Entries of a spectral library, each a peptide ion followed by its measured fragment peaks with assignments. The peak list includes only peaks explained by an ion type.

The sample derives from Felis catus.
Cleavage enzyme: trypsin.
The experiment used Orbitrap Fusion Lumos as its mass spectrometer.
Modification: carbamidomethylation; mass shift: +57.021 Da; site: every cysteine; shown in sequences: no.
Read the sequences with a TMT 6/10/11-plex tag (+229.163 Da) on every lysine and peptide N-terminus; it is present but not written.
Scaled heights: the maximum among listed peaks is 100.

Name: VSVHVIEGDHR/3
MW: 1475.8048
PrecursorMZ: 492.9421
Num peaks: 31
110.071 68 imm(H)
158.092 2 y(1)-NH3
175.119 18 y(1)
209.139 3 int. VH-CO
230.170 6 whole tag
237.135 2 int. VH
294.167 5 y(2)-H2O
295.150 5 y(2)-NH3
298.133 1 y(5)-H2O^2
302.099 1 int. EGD
312.178 76 y(2)
326.702 78 b(4)^2
329.238 4 b(1)
376.237 13 b(5)^2
398.260 3 b(2)-H2O
416.270 30 b(2)
423.776 1 b(6)-H2O^2
484.226 9 y(4)
487.344 17 a(3)
497.328 9 b(3)-H2O
515.339 100 b(3)
583.323 3 b(9)^2
595.258 2 y(5)-H2O
613.268 21 y(5)
624.402 7 a(4)
652.397 28 b(4)
708.343 2 y(6)-H2O
709.326 3 y(6)-NH3
726.352 37 y(6)
751.464 2 b(5)
825.419 15 y(7)
Estimated confidence: 99%